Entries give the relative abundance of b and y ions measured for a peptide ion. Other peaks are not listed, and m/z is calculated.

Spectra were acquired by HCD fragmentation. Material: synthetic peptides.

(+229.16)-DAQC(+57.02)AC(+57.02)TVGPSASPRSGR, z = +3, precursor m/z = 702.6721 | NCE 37
775.361[1.00] (b(5))
881.410[0.86] (y(17)++)
486.254[0.84] (y(10)++)
544.293[0.79] (b(3))
971.502[0.71] (y(10))
704.323[0.66] (b(4))
1036.439[0.58] (b(7))
935.391[0.49] (b(6))
457.744[0.48] (y(9)++)
914.480[0.46] (y(9))
345.197[0.40] (b(1))
416.234[0.28] (b(2))
1192.529[0.27] (b(9))
175.119[0.24] (y(1))
535.789[0.24] (y(11)++)
1135.507[0.23] (b(8))
966.449[0.21] (b(17)++)
666.328[0.20] (y(13)++)
781.862[0.20] (y(15)++)
319.172[0.19] (y(3))
586.313[0.17] (y(12)++)
1070.570[0.17] (y(11))
286.667[0.16] (y(5)++)
701.846[0.14] (y(14)++)
572.326[0.12] (y(5))
845.891[0.12] (y(16)++)
659.358[0.10] (y(6))
817.427[0.10] (y(8))
330.183[0.09] (y(6)++)
894.422[0.09] (b(15)++)
1171.618[0.09] (y(12))
232.140[0.08] (y(2))
365.701[0.08] (y(7)++)
730.395[0.08] (y(7))
1331.648[0.04] (y(13))
937.938[0.03] (b(16)++)
1376.614[0.02] (b(11))
409.217[0.01] (y(8)++)
1402.686[0.01] (y(14))
1534.683[0.01] (b(13))

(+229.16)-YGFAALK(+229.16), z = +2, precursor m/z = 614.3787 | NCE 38
376.276[1.00] (y(1))
739.398[0.81] (b(5))
835.524[0.70] (y(6))
560.397[0.65] (y(3))
489.360[0.62] (y(2))
668.361[0.62] (b(4))
393.234[0.61] (b(1))
631.434[0.60] (y(4))
597.323[0.58] (b(3))
450.255[0.48] (b(2))
852.482[0.37] (b(6))
778.502[0.24] (y(5))

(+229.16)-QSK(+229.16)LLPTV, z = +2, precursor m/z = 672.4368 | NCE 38
514.847[1.00] (b(5)++)
458.305[0.69] (b(4)++)
316.187[0.21] (y(3))
358.229[0.09] (b(1))
613.897[0.09] (b(7)++)
915.603[0.08] (b(4))
219.134[0.07] (y(2))
1028.687[0.07] (b(5))
802.519[0.05] (b(3))
563.373[0.03] (b(6)++)
429.271[0.02] (y(4))
986.645[0.02] (y(7))